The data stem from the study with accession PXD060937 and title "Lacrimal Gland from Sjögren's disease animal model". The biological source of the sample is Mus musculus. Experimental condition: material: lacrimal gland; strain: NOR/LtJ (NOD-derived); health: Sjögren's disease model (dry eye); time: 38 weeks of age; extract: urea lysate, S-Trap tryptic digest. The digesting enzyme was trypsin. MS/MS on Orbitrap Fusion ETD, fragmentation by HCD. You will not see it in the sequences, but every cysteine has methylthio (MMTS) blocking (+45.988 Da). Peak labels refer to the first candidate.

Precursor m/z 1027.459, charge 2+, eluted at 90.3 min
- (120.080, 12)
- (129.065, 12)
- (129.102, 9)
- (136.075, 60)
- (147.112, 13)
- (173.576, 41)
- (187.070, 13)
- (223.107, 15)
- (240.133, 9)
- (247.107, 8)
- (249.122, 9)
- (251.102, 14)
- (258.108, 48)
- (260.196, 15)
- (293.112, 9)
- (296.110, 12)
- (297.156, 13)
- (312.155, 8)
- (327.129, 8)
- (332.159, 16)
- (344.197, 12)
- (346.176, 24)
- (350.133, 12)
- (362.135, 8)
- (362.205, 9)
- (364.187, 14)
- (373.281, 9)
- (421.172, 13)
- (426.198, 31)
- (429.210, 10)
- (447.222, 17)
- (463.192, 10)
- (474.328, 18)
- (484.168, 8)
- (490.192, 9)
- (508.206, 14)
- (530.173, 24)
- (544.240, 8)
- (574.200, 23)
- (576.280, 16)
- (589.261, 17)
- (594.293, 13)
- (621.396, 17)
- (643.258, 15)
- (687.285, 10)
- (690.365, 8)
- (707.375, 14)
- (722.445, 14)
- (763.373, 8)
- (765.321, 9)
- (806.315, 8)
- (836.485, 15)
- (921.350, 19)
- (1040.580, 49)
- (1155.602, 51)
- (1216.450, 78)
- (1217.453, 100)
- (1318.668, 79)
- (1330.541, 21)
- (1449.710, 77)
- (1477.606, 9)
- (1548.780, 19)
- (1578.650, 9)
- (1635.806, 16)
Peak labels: [(147.112, "y1 +K"), (296.110, "y2 +C"), (574.200, "y4 +YD"), (687.285, "y5 +I"), (1216.450, "y10"), (364.187, "b3 +LSY"), (129.102, "y1-H2O"), (346.176, "b3-H2O"), (707.375, "b6-H2O"), (120.080, "imm. F"), (136.075, "imm. Y"), (1217.453, "y10 13C")]
Proposed peptide: LSYLTFIPSDDDIYDCK - fairly confident
Molecular formula: C92H136N18O31S2
Matched intensity: 28%
Observed mass: 2052.903 Da